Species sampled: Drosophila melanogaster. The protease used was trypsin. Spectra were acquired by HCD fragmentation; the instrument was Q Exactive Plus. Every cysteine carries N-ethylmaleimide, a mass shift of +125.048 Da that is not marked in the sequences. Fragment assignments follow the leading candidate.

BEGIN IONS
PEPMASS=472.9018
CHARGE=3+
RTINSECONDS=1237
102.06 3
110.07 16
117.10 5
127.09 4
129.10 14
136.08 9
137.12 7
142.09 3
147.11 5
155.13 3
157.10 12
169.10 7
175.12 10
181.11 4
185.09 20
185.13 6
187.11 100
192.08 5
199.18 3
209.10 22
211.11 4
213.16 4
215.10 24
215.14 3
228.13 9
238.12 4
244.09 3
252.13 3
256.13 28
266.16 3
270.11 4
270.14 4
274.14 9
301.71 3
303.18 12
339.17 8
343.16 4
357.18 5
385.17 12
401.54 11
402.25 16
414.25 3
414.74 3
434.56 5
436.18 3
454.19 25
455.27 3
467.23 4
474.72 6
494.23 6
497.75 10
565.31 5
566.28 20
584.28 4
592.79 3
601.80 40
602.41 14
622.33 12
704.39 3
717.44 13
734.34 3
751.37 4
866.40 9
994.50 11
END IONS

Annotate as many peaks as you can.
175.12 y1 +R, 303.18 y2 +Q, 402.25 y3 +V, 565.31 y4 +Y, 622.33 y5 +G, 751.37 y6 +E, 866.40 y7 +D, 994.50 y8 +K, 497.75 y8²⁺, 566.28 y9²⁺ +H, 601.80 y10²⁺ +A, 401.54 y10³⁺, 434.56 y11³⁺ +V, 215.10 b2 +DV, 734.34 y6-NH3, 592.79 y10-H2O²⁺, 187.11 a2, 467.23 precursor-NH3³⁺, 181.11 int AH-CO, 209.10 int AH, 228.13 int VQ, 266.16 int HK, 102.06 immonium E, 110.07 immonium H, 136.08 immonium Y

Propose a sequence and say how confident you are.
* DVAHKDEGYVQR (99%)